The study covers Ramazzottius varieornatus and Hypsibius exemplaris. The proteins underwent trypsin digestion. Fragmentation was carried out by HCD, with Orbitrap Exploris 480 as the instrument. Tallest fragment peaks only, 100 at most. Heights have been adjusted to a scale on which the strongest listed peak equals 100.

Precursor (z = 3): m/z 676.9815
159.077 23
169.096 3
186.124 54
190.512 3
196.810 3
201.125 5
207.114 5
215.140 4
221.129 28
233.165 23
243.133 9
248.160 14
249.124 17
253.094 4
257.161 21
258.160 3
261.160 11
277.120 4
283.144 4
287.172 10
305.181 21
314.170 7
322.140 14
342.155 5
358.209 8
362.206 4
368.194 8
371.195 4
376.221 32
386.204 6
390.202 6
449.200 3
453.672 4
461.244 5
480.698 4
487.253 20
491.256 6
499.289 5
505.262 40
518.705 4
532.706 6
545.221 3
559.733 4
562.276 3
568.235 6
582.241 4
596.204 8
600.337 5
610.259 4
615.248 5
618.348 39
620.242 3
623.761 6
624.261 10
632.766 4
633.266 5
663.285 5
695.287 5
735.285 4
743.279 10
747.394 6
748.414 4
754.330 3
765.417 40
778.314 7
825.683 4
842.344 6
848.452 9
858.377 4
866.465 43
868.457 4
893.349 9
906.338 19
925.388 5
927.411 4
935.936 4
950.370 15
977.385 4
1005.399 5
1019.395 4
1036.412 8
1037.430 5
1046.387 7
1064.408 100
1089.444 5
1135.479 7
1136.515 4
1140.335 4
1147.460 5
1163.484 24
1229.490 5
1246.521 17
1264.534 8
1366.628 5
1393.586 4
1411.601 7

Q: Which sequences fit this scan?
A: SAYFGHDDGNVTFIEAGKT
Confidence: very high, 99%

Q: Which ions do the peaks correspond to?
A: 159.077 -> b2, 186.124 -> int GK, 201.125 -> int VT, 215.140 -> int IE-CO, 221.129 -> int TF-CO, 233.165 -> int FI-CO, 243.133 -> int IE, 248.160 -> y2, 249.124 -> int TF, 253.094 -> int HD, 257.161 -> int AGK, 261.160 -> int FI, 287.172 -> y3-H2O, 305.181 -> y3, 314.170 -> int IEA, 322.140 -> b3, 342.155 -> int FGH, 358.209 -> y4-H2O, 362.206 -> int TFI, 371.195 -> int IEAG, 376.221 -> y4, 386.204 -> int EAGK, 390.202 -> int FIE, 487.253 -> y5-H2O, 505.262 -> y5, 532.706 -> b10 2+, 582.241 -> b11 2+, 600.337 -> y6-H2O, 618.348 -> y6, 623.761 -> b12-H2O 2+, 624.261 -> b12-NH3 2+, 632.766 -> b12 2+, 633.266 -> b12 2+ iso1, 663.285 -> b6, 747.394 -> y7-H2O, 754.330 -> b14-NH3 2+, 765.417 -> y7, 778.314 -> b7, 848.452 -> y8-H2O, 866.465 -> y8, 893.349 -> b8, 927.411 -> y17-NH3 2+, 935.936 -> y17 2+, 950.370 -> b9, 1036.412 -> a10, 1046.387 -> b10-H2O, 1064.408 -> b10, 1135.479 -> a11, 1163.484 -> b11, 1246.521 -> b12-H2O, 1264.534 -> b12, 1366.628 -> y13, 1393.586 -> b13-H2O, 1411.601 -> b13

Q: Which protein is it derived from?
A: ribose-5-phosphate isomerase (RvY_09527-1, A0A1D1VE74, Ramazzottius varieornatus), residues 241 to 259.

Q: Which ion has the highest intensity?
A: m/z 1064.408 corresponds to b10, i.e. the first 10 residues (SAYFGHDDGN), charge 1+.